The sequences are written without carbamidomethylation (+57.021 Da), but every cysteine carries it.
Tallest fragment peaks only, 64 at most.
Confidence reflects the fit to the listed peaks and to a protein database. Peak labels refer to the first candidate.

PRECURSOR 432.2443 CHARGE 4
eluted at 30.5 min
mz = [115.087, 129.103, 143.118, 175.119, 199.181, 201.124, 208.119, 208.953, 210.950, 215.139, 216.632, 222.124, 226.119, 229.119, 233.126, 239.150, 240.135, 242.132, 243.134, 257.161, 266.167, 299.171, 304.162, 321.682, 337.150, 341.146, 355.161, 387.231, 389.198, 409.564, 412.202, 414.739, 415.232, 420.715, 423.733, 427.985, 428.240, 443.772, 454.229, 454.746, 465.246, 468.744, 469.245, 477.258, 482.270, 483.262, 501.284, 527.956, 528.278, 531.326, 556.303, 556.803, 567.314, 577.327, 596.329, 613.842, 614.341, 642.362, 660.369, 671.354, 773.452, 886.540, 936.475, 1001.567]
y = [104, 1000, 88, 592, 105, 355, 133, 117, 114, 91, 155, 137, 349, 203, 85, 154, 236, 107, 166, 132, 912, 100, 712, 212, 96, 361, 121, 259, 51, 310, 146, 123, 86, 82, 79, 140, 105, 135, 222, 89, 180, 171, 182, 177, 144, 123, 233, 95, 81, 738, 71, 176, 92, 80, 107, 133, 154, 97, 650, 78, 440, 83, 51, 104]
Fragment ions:
175.119	y1
304.162	y2
216.632	y3^2
531.326	y4
266.167	y4^2
660.369	y5
773.452	y6
387.231	y6^2
886.540	y7
443.772	y7^2
1001.567	y8
501.284	y8^2
613.842	y10^2
409.564	y10^3
671.354	y11^2
257.161	b2
299.171	b5^2
420.715	b7^2
477.258	b8^2
415.232	y3-NH3
208.119	y3-NH3^2
642.362	y5-H2O
321.682	y5-H2O^2
556.803	y9-NH3^2
239.150	b2-H2O
240.135	b2-NH3
482.270	b4-H2O
483.262	b4-NH3
242.132	b4-NH3^2
412.202	b7-NH3^2
936.475	b8-NH3
468.744	b8-NH3^2
427.985	precursor-NH3^4
201.124	internal DI-CO
215.139	internal LE-CO
226.119	internal PQ
229.119	internal DI
243.134	internal LE
341.146	internal DPQ
454.229	internal PQDI
469.245	internal QKDP
567.314	internal PQDIL
614.341	y10^2 13C
Candidate peptides:
* KQKDPQDILEVKER [0.99]
Mods: none
Chemical formula: C74H128N22O25
Calculated monoisotopic mass: 1724.9421 Da
Precursor error: +3.5 ppm
Share of listed intensity explained: 77%
Cleavages seen: 12 of 13
Organism: Homo sapiens
Stretches of unproven order: K1-Q2

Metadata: Taxonomy: Homo sapiens. Digestion was done with trypsin. The technique used to fragment the peptides was HCD.